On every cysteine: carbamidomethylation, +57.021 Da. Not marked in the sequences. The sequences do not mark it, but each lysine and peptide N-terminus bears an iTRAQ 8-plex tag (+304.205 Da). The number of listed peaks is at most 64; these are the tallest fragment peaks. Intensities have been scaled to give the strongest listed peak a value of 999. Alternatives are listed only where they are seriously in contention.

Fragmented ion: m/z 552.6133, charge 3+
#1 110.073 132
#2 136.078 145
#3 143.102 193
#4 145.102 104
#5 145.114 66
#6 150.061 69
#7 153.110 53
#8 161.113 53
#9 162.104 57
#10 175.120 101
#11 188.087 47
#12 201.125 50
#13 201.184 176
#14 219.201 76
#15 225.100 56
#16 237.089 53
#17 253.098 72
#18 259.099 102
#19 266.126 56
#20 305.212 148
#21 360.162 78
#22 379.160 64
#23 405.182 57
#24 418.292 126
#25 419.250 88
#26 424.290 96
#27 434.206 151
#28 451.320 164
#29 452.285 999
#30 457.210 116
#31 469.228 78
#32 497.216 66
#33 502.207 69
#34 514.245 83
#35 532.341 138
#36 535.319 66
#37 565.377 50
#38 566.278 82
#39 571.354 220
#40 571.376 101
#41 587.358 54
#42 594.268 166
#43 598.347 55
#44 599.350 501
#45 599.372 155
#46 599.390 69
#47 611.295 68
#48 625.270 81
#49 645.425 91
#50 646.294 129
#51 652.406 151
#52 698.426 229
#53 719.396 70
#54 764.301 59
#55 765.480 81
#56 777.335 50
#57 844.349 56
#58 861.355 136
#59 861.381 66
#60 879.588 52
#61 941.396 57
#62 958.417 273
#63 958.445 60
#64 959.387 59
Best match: FFVPPFDHQSM - 99%
Mods: only the fixed ones
Intensity explained: 47%
Bond coverage: 8 of 10
Observed mass: 1654.818 Da
What each peak is: 110.073 is imm. H; 150.061 is y1; 237.089 is y2; 266.126 is internal HQ; 305.212 is intact tag; 424.290 is a1; 452.285 is b1; 457.210 is internal PPFD; 497.216 is internal PFDH; 502.207 is y4; 571.354 is a2; 594.268 is y10-NH3++; 599.350 is b2; 625.270 is internal PFDHQ; 698.426 is b3; 764.301 is y6; 861.355 is y7; 941.396 is y8-NH3; 958.417 is y8

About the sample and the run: Origin (species): Arachis hypogaea. Conditions of this sample: run type: fraction series; material: shell; extract: high-pH reversed-phase peptide fraction; itraq channels: mixed treatment conditions. Protease for the digest: trypsin. Spectrometer: TripleTOF 5600.